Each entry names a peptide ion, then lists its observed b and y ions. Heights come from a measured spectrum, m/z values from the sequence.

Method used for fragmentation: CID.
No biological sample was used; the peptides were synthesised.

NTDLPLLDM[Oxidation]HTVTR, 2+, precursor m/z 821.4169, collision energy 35
276.167	4	y2
331.125	13	b3
375.235	4	y3
438.206	1	y7++
444.209	8	b4
476.283	7	y4
494.748	3	y8++
541.262	3	b5
551.290	2	y9++
599.816	53	y10++
613.342	8	y5
634.303	1	b11++
654.346	7	b6
656.358	67	y11++
683.837	2	b12++
713.872	15	y12++
734.361	3	b13++
760.377	20	y6
764.395	10	y13++
767.430	16	b7
875.404	27	y7
882.457	4	b8
988.488	20	y8
1029.492	4	b9
1101.572	6	y9
1166.551	9	b10
1198.625	100	y10
1267.599	3	b11
1311.709	4	y11
1366.667	4	b12
1426.736	3	y12
1467.715	4	b13

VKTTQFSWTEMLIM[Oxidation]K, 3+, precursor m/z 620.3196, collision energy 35
204.120	1	y3++
228.171	9	b2
294.148	17	y2
326.182	5	y5++
329.218	4	b3
353.200	4	b6++
390.703	5	y6++
396.716	6	b7++
407.232	52	y3
430.266	5	b4
441.227	42	y7++
489.756	14	b8++
520.316	67	y4
534.267	27	y8++
540.280	33	b9++
558.325	23	b5
577.783	15	y9++
604.801	35	b10++
651.317	99	y10++
651.357	99	y5
670.321	33	b11++
705.393	20	b6
715.346	10	y11++
726.863	39	b12++
765.870	11	y12++
780.399	73	y6
783.405	21	b13++
792.425	23	b7
816.394	30	y13++
856.923	100	b14++
880.442	6	y14++
881.447	60	y7
978.504	28	b8
1067.526	12	y8
1079.552	9	b9
1154.558	3	y9
1208.595	4	b10
1301.627	1	y10
1339.635	1	b11
1452.719	1	b12
1565.803	1	b13

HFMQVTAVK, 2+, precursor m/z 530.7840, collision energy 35
209.637	1	y4++
246.181	4	y2
259.171	1	y5++
285.135	48	b2
317.218	4	y3
322.155	1	b5++
323.200	1	y6++
372.679	2	b6++
388.720	1	y7++
408.197	1	b7++
416.175	4	b3
418.266	7	y4
457.731	1	b8++
462.255	1	y8++
517.334	6	y5
544.234	3	b4
643.302	9	b5
645.393	13	y6
744.350	5	b6
776.433	100	y7
815.387	21	b7
914.455	25	b8
923.502	54	y8

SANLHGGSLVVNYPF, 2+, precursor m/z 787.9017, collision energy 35
263.139	40	y2
273.119	1	b3
319.156	1	b7++
426.202	17	y3
468.749	1	b10++
518.283	1	b11++
523.262	3	b5
540.245	8	y4
575.304	3	b12++
580.284	1	b6
595.304	1	y11++
637.305	1	b7
639.314	19	y5
656.836	19	b13++
705.362	13	b14++
708.867	1	y13++
724.337	3	b8
738.382	6	y6
744.386	2	y14++
837.421	7	b9
851.466	1	y7
936.490	40	b10
938.498	2	y8
995.520	1	y9
1035.558	34	b11
1052.541	1	y10
1149.601	21	b12
1189.600	1	y11
1302.684	1	y12
1312.664	100	b13

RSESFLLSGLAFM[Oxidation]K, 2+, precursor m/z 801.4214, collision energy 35
244.140	1	b2
294.148	1	y2
373.183	1	b3
385.199	1	y7++
417.229	1	b7++
441.217	2	y3
460.215	1	b4
489.256	1	b9++
498.283	1	y9++
512.254	2	y4
545.798	1	b10++
581.317	1	b11++
607.283	1	b5
615.334	1	y11++
625.338	1	y5
679.855	1	y12++
682.359	1	y6
720.367	2	b6
723.371	1	y13++
728.369	1	b13++
769.391	100	y7
833.452	4	b7
882.475	2	y8
920.484	2	b8
977.505	2	b9
995.559	1	y9
1090.589	4	b10
1142.628	1	y10
1161.626	5	b11
1229.660	1	y11
1308.695	4	b12
1358.702	1	y12
1445.734	1	y13
1455.730	2	b13

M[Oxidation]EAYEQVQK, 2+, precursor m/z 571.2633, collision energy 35
251.653	1	y4++
275.171	8	y2
277.085	35	b2
348.122	46	b3
374.240	14	y3
397.706	1	y6++
433.224	1	y7++
497.746	1	y8++
502.298	26	y4
511.186	17	b4
631.341	46	y5
640.228	10	b5
768.287	7	b6
794.404	100	y6
865.441	82	y7
867.355	16	b7
994.484	5	y8
995.414	22	b8

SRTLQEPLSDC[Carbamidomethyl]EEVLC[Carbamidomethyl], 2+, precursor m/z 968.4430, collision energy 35
292.133	5	y2
345.188	1	b3
391.201	2	y3
458.272	2	b4
463.259	1	b8++
520.244	1	y4
564.288	1	b10++
586.331	13	b5
644.304	1	b11++
649.286	1	y5
708.825	1	b12++
715.373	39	b6
773.346	14	b13++
809.317	8	y6
812.426	2	b7
822.880	66	b14++
879.422	100	b15++
924.344	5	y7
925.510	21	b8
1011.376	4	y8
1012.542	10	b9
1124.460	1	y9
1127.569	8	b10
1221.513	26	y10
1287.600	3	b11
1350.555	5	y11
1416.642	5	b12
1478.614	1	y12
1545.685	6	b13
1591.698	1	y13
1644.753	26	b14
1692.745	2	y14
1757.837	4	b15

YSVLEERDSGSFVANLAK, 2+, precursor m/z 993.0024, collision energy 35
331.234	8	y3
350.171	2	b3
445.277	20	y4
453.756	1	y9++
463.255	4	b4
497.272	3	y10++
516.314	35	y5
540.254	3	b9++
592.298	7	b5
612.281	4	b11++
615.382	19	y6
632.836	9	y12++
685.815	8	b12++
697.357	29	y13++
721.340	15	b6
735.349	20	b13++
761.878	13	y14++
762.451	19	y7
770.868	18	b14++
818.420	20	y15++
827.889	16	b15++
849.483	11	y8
867.955	9	y16++
877.441	26	b7
884.431	100	b16++
906.504	23	y9
911.471	28	y17++
919.950	12	b17++
992.468	1	b8
993.536	1	y10
1079.500	23	b9
1108.563	15	y11
1136.522	16	b10
1223.554	32	b11
1264.664	21	y12
1370.622	49	b12
1393.707	23	y13
1469.691	76	b13
1522.750	11	y14
1540.728	55	b14
1635.834	3	y15
1654.771	32	b15
1734.902	1	y16
1767.855	37	b16
1821.934	3	y17
1838.892	26	b17

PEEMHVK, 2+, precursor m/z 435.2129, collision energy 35
147.113	12	y1
227.103	33	b2
246.181	18	y2
312.626	12	b5++
356.145	15	b3
362.160	9	b6++
383.240	8	y3
386.687	3	y6++
487.186	6	b4
514.281	19	y4
624.245	37	b5
643.323	100	y5
723.313	55	b6
772.366	48	y6

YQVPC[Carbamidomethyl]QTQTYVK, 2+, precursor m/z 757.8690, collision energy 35
246.181	1	y2
292.129	32	b2
370.203	1	y6++
391.198	26	b3
409.245	1	y3
434.232	1	y7++
488.250	1	b4
510.292	2	y4
514.247	1	y8++
562.774	18	y9++
612.308	22	y10++
638.351	1	y5
648.281	1	b5
676.337	1	y11++
739.398	3	y6
776.340	1	b6
867.457	2	y7
877.387	1	b7
1005.446	1	b8
1027.488	2	y8
1106.494	3	b9
1124.541	100	y9
1223.609	21	y10
1269.557	2	b10
1351.667	1	y11
1368.625	3	b11

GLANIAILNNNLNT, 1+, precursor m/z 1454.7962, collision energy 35
461.235	1	y4
469.277	1	b5
540.314	3	b6
575.278	2	y5
653.398	17	b7
689.321	12	y6
766.482	29	b8
802.405	57	y7
880.525	19	b9
915.489	30	y8
986.527	24	y9
994.568	21	b10
1099.611	8	y10
1108.611	32	b11
1213.654	11	y11
1221.695	100	b12
1284.691	21	y12
1335.738	85	b13
1397.775	1	y13

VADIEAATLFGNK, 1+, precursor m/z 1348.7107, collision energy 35
399.224	1	b4
465.246	20	y4
528.266	3	b5
578.330	24	y5
599.304	10	b6
670.341	8	b7
679.377	40	y6
750.414	27	y7
771.388	12	b8
821.452	47	y8
884.472	19	b9
950.494	21	y9
1031.541	15	b10
1063.578	100	y10
1088.562	6	b11
1178.605	29	y11
1202.605	8	b12
1249.642	3	y12

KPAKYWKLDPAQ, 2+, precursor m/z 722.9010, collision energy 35
218.114	2	y2
226.155	3	b2
297.192	6	b3
315.166	47	y3
336.190	1	y6++
425.287	6	b4
429.229	1	y7++
430.193	9	y4
508.308	1	b8++
543.277	8	y5
565.821	6	b9++
574.809	6	y9++
588.350	6	b5
610.327	3	y10++
614.348	3	b10++
649.866	65	b11++
658.854	36	y11++
671.372	12	y6
774.430	8	b6
857.452	19	y7
902.525	20	b7
1015.609	14	b8
1020.515	26	y8
1130.636	100	b9
1148.610	16	y9
1219.647	11	y10
1227.688	1	b10
1298.726	7	b11
1316.700	7	y11

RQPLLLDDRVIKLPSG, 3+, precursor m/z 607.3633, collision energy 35
248.156	1	b4++
251.155	1	y5++
260.124	24	y3
285.167	1	b2
304.698	1	b5++
357.231	1	y7++
361.240	1	b6++
373.208	5	y4
382.220	1	b3
435.282	11	y8++
476.267	1	b8++
492.795	100	y9++
495.304	3	b4
501.303	4	y5
550.309	4	y10++
554.317	7	b9++
608.388	1	b5
614.387	2	y6
660.393	9	b11++
663.393	1	y12++
713.456	2	y7
721.472	2	b6
724.441	31	b12++
768.461	4	y14++
780.983	61	b13++
829.509	1	b14++
832.491	2	y15++
836.499	51	b7
869.557	1	y8
951.526	6	b8
984.584	1	y9
1099.611	1	y10
1107.627	1	b9
1212.695	1	y11
1325.779	1	y12
1438.863	1	y13
1535.916	1	y14